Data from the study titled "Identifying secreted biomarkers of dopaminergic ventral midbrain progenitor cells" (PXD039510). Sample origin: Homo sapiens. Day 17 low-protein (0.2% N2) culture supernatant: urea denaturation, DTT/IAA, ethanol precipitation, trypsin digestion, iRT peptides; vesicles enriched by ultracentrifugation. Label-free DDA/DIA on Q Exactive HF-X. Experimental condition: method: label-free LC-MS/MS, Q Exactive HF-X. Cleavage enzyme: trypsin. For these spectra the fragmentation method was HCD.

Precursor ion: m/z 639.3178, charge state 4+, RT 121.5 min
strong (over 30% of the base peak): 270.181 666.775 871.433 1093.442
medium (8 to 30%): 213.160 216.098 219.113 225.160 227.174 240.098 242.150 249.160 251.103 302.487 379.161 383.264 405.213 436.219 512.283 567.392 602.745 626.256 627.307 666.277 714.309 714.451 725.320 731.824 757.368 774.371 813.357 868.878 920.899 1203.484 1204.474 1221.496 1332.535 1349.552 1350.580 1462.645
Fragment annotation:
- 512.283: y4
- 627.307: y5 +D
- 774.371: y6 +F
- 871.433: y7 +P
- 436.219: y7^2
- 1093.442: y8 +C[Cysteinyl]
- 1221.496: y9 +Q
- 1349.552: y10 +Q
- 1462.645: y11 +L
- 731.824: y11^2
- 813.357: y12^2 +Y
- 920.899: y14^2 +SQ
- 270.181: b3 +GLV
- 383.264: b4 +L
- 567.392: b6 +IA
- 714.451: b7 +F
- 1203.484: y9-H2O
- 1204.474: y9-NH3
- 602.745: y9-NH3^2
- 1332.535: y10-NH3
- 666.277: y10-H2O^2
- 666.775: y10-NH3^2
- 868.878: y13-NH3^2
- 213.160: internal-LV
- 216.098: internal-SQ
- 219.113: internal-AF
- 227.174: internal-LI
- 242.150: internal-LQ
- 379.161: internal-SQY
- 405.213: internal-QYL
- 626.256: internal-PFDEH
- 725.320: internal-PFDEHV
Best candidate: GLVLIAFSQYLQQC[Cysteinyl]PFDEHVK, strong
Elemental formula: C116H176N28O33S2 | Mass error: +1.0 ppm | Protein match: Albumin (ALB, P02769) | Organism: Bos taurus | Precursor neutral mass: 2553.242 Da | Order not shown by the fragments: G1-V3, I5-A6, S8-Q9, E18-K21